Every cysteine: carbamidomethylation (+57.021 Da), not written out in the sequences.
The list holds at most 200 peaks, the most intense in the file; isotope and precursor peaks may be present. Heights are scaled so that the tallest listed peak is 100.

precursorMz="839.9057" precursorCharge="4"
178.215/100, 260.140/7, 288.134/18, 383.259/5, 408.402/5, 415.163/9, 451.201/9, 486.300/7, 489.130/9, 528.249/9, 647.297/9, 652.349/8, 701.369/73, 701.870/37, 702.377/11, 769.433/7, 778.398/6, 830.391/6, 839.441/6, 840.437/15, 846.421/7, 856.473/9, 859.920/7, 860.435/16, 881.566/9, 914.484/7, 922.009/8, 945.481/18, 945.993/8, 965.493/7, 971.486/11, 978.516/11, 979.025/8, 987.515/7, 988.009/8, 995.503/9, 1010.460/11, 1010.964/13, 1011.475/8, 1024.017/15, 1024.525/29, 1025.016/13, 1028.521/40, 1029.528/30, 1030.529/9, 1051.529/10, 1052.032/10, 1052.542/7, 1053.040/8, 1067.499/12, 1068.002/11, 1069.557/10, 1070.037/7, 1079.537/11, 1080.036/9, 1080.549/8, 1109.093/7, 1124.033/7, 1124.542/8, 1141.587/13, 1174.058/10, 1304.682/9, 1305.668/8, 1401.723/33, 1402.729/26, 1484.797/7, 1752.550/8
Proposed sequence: TWYVQATCATQGTGLYDGLDWLSHELSKR - 90%
Elemental formula: C149H222N40O47S
Share of listed intensity explained: 17%
Protein: ADP-ribosylation factor 5 (ARF5, P84085)
Position in protein: 152-180
Neutral mass: 3355.594 Da
Residues whose order the peaks leave open: T1-W2, V4-C8, A9-Q11, T13-L15, D17-L22, H24-R29
Peak assignments:
769.433 y6
856.473 y7
778.398 y13++
859.920 y14++
995.503 y17++
1024.017 y18++
288.134 b2
451.201 b3
1010.460 b8
486.300 y4-NH3
1079.537 y19-NH3++
260.140 a2
1024.525 y18++ 13C
1080.036 y19-NH3++ 13C

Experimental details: The sample derives from Homo sapiens. Conditions of this sample: strain: HEK293T; material: cells; genotype: mysterin RING finger and RZ finger mutant (H4014N/H4509A) overexpression; extract: K-ε-GG ubiquitin remnant peptide enrichment. Enzyme used for proteolysis: trypsin. Spectra were acquired by HCD fragmentation; the instrument was Orbitrap Fusion Lumos.